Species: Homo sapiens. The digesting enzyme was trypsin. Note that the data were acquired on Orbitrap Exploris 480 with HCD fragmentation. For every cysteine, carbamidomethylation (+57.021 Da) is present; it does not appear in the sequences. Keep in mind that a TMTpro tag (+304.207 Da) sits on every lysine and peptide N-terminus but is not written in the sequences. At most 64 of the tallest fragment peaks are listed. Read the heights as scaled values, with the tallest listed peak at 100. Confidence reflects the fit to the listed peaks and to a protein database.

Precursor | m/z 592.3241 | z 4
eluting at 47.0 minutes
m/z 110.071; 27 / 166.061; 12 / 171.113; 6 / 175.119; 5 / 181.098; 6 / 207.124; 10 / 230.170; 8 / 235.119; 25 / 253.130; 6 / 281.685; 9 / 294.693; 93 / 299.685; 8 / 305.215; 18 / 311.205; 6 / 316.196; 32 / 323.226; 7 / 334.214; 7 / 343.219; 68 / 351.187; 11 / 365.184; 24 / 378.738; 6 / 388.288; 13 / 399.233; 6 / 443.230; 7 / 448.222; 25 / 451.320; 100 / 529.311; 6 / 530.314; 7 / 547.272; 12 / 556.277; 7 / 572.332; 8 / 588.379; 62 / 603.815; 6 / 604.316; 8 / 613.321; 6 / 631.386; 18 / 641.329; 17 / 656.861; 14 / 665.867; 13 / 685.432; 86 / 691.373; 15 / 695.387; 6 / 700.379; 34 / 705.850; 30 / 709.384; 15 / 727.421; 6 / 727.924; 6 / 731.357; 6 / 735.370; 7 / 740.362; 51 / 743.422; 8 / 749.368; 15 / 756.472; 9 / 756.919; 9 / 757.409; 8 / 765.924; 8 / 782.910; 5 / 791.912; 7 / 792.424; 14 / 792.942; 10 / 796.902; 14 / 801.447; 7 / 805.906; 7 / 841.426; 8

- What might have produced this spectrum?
  TRS[+79.9663]PSPTLGESLAPHK
Certainty: strong

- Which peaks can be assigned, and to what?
  * 110.071 = immonium H
* 171.113 = int. LG
* 207.124 = int. PH-CO
* 235.119 = int. PH
* 281.685 = b2++
* 294.693 = y2++
* 305.215 = whole tag
* 316.196 = b3-H3PO4++
* 343.219 = y3++
* 365.184 = b3++
* 378.738 = y4++
* 448.222 = b5-H2O++
* 451.320 = y1
* 547.272 = b7-H2O++
* 556.277 = b7++
* 588.379 = y2
* 603.815 = b8-H2O++
* 604.316 = b8-H2O++ isotope
* 631.386 = b3-H3PO4
* 641.329 = b9++
* 656.861 = b10-H3PO4++
* 685.432 = y3
* 700.379 = b11-H3PO4++
* 705.850 = b10++
* 727.421 = y11++
* 727.924 = y11++ isotope
* 740.362 = b11-H2O++
* 749.368 = b11++
* 756.472 = y4
* 756.919 = b12-H3PO4++
* 796.902 = b12-H2O++
* 805.906 = b12++
* 841.426 = b13++

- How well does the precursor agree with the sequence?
  Calculated m/z: 592.3236; error: +0.9 ppm.

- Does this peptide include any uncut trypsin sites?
  It contains 1, located after R2.

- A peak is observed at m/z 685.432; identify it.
  What appears at m/z 685.432 is y3, namely the last 3 residues (PHK), charge 1+.